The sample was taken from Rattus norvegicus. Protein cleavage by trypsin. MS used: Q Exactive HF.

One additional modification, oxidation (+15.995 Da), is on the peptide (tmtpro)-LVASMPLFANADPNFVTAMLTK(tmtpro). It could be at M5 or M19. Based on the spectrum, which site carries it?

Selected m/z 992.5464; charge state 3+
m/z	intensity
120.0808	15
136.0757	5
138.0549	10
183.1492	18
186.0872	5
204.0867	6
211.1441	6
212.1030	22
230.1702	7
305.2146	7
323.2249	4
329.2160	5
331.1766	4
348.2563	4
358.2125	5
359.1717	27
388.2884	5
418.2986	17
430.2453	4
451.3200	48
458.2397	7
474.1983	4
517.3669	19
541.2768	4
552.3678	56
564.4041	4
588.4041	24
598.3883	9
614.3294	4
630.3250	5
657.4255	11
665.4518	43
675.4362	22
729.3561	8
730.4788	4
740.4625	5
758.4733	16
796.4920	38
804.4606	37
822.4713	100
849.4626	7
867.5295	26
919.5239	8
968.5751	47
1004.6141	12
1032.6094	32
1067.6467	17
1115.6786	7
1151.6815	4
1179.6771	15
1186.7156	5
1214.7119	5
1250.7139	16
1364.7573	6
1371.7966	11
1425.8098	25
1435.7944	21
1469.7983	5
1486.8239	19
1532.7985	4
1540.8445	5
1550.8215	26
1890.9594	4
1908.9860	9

Ion(s) y4 at 796.4920, b5 at 822.4713 and y6 at 968.5751: match for M5, no match for M19. The site turns out to be M5: (tmtpro)-LVASM(ox)PLFANADPNFVTAMLTK(tmtpro).

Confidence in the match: 0.99
Ions assigned: 451.3200 -> y1; 552.3678 -> y2; 665.4518 -> y3; 796.4920 -> y4; 867.5295 -> y5; 968.5751 -> y6; 1067.6467 -> y7; 1214.7119 -> y8; 1425.8098 -> y10; 1540.8445 -> y11; 418.2986 -> b1; 517.3669 -> b2; 588.4041 -> b3; 675.4362 -> b4; 822.4713 -> b5; 919.5239 -> b6; 1032.6094 -> b7; 1179.6771 -> b8; 1250.7139 -> b9; 1364.7573 -> b10; 1435.7944 -> b11; 1550.8215 -> b12; 1908.9860 -> b15; 657.4255 -> b4-H2O; 758.4733 -> b5-CH4SO; 804.4606 -> b5-H2O; 1115.6786 -> b8-CH4SO; 1186.7156 -> b9-CH4SO; 1371.7966 -> b11-CH4SO; 1486.8239 -> b12-CH4SO; 1532.7985 -> b12-H2O; 1890.9594 -> b15-H2O; 1004.6141 -> a7; 1151.6815 -> a8; 183.1492 -> int PL-CO; 186.0872 -> int AN; 211.1441 -> int PL; 212.1030 -> int PN; 358.2125 -> int PLF; 359.1717 -> int PNF; 458.2397 -> int PNFV; 474.1983 -> int DPNF; 614.3294 -> int PLFANA; 630.3250 -> int PNFVTA; 120.0808 -> immonium F; 305.2146 -> intact tag